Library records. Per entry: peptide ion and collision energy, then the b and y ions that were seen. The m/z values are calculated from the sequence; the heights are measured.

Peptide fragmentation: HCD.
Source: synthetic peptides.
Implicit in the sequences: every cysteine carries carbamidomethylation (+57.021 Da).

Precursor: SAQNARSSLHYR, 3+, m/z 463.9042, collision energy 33
    159.076	173 = b2
    175.119	145 = y1
    238.124	81 = y3++
    338.182	69 = y2
    458.236	59 = b9++
    459.749	22 = y7++
    475.241	124 = y3
    495.267	184 = y8++
    552.289	486 = y9++
    588.325	40 = y4
    608.297	208 = b11++
    616.318	1000 = y10++
    651.837	218 = y11++
    675.357	27 = y5
    762.389	62 = y6
    802.380	24 = b8
    915.464	27 = b9

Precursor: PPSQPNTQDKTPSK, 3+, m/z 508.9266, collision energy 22
    147.113	188 = y1
    280.674	193 = y5++
    338.187	140 = y6++
    410.203	185 = b4
    452.740	121 = y8++
    558.288	162 = y10++
    597.791	173 = b11++
    665.833	201 = y12++
    675.367	310 = y6
    689.833	400 = b13++
    714.360	1000 = y13++
    722.347	205 = b7

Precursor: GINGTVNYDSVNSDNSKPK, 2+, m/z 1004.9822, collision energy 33
    147.113	49 = y1
    171.113	68 = b2
    244.166	1000 = y2
    285.156	66 = b3
    342.177	158 = b4
    372.261	181 = y3
    443.225	157 = b5
    459.293	169 = y4
    542.293	50 = b6
    573.336	389 = y5
    677.318	120 = y12++
    688.362	144 = y6
    775.394	289 = y7
    783.873	150 = y14++
    819.400	47 = b8
    834.397	42 = y15++
    862.908	212 = y16++
    889.437	789 = y8
    919.929	259 = y17++
    934.427	50 = b9
    988.506	265 = y9
    1075.538	810 = y10
    1190.565	801 = y11
    1353.628	608 = y12
    1467.671	926 = y13
    1566.740	196 = y14

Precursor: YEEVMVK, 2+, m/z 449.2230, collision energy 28
    147.113	158 = y1
    246.181	187 = y2
    293.113	397 = b2
    377.222	174 = y3
    422.156	85 = b3
    476.290	194 = y4
    521.224	41 = b4
    605.333	1000 = y5
    652.265	11 = b5
    734.375	766 = y6

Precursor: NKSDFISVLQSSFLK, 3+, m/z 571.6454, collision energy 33
    147.113	627 = y1
    260.197	206 = y2
    494.297	171 = y4
    581.329	521 = y5
    592.273	505 = b5
    692.380	480 = y12++
    709.388	824 = y6
    792.389	492 = b7
    822.472	1000 = y7
    891.457	229 = b8
    921.540	254 = y8
    1008.572	483 = y9

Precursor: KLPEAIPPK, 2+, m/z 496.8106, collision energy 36
    147.113	48 = y1
    242.186	48 = b2
    244.166	205 = y2
    341.218	1000 = y3
    376.221	128 = y7++
    454.302	20 = y4
    525.340	29 = y5
    539.319	19 = b5
    652.403	43 = b6
    654.382	46 = y6
    751.435	177 = y7
    864.519	11 = y8